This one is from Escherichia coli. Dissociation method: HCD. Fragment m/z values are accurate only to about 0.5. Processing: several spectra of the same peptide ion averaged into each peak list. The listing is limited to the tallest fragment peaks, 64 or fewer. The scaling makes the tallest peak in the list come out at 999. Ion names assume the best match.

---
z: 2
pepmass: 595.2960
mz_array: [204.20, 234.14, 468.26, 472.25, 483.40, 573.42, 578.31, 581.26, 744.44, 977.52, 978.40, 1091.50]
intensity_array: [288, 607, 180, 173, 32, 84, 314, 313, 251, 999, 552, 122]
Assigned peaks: 234.14: y2+ +SK, 468.26: y4+ +AY, 977.52: y9+, 978.40: y9+ 13C
Assignment: VLGHDEAAYSK
Assignment confidence: probable, 90%
PTMs: none
Cleavages seen: 3 of 10
Source protein: Peptidoglycan-associated lipoprotein (pal, P0A912)
Protein positions: 155-165
Organism: Escherichia coli